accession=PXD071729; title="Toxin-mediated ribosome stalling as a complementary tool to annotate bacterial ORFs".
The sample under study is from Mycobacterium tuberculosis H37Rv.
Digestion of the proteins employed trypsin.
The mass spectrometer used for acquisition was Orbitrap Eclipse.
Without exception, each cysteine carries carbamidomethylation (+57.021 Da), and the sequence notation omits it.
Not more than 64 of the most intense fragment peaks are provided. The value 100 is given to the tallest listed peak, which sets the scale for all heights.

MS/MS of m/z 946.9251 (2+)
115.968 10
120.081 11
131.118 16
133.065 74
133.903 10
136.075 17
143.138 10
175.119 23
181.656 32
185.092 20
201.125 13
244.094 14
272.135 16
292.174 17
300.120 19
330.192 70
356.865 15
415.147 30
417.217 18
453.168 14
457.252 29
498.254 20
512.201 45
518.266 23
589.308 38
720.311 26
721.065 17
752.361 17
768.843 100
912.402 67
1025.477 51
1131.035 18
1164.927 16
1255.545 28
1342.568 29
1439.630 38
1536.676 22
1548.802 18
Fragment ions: 768.843 [y13²⁺]; 912.402 [y7]; 1025.477 [y8]; 512.201 [internal-PPSDD]; 1439.630 [y12]; 589.308 [y5]; 415.147 [internal-PSDD]; 1342.568 [y11]; 1255.545 [y10]; 720.311 [y12²⁺]; 518.266 [y4]; 175.119 [y1]; 1536.676 [y13]; 185.092 [internal-PS]; 300.120 [internal-PSD]; 417.217 [y3]; 752.361 [y6]; 136.075 [immonium Y]; 272.135 [y2-NH3]; 244.094 [internal-QD]
Rank 1: LQDPPSDDICYATQNR (very strong, 98%)
Backbone bonds with an ion: 11 of 15; Protein match: 4-hydroxy-3-methylbut-2-enyl diphosphate reductase 2 (ispH2, P9WKG1); Precursor neutral mass: 1891.836 Da; Order not shown by the fragments: L1-D3, Q14-N15